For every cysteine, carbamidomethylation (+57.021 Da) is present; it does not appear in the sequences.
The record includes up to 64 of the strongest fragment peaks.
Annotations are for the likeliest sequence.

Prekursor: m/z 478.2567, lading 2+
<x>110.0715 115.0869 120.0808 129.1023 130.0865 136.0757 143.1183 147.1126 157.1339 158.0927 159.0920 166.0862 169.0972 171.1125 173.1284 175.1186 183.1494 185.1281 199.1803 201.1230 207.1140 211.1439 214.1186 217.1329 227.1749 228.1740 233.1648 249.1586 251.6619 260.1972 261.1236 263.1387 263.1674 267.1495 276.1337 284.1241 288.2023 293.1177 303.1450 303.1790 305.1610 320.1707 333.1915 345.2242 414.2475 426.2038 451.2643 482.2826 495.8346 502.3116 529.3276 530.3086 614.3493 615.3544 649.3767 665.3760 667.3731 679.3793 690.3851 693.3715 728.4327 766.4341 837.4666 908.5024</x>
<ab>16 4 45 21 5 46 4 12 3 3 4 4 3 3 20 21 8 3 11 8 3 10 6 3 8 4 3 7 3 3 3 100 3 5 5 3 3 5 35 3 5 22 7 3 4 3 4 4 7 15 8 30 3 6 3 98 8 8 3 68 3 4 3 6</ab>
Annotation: y2 263.14; a5 665.38; b5 693.37; immonium Y 136.08; immonium F 120.08; b2-NH3 303.15; b4 530.31; b2 320.17; a4 502.31; internal PL 211.14; internal PL-CO 183.15; y1 166.09; internal YP 261.12; y3 426.20
What it could be:
1) YRPLYPF (85%)
Mods: none; Formula: C49H66N10O10; Theoretical neutral mass: 954.4963 Da; Observed mass: 954.499 Da; Specificity: one end was not made by the enzyme; Stretches of unproven order: Y1-R2, P3-L4

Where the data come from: The material is from Homo sapiens. Sample conditions: strain: VCaP; material: prostate cancer cell line. The peptides come from proteins digested with trypsin. The fragmentation method was HCD, and the measurements were made on Q Exactive Plus.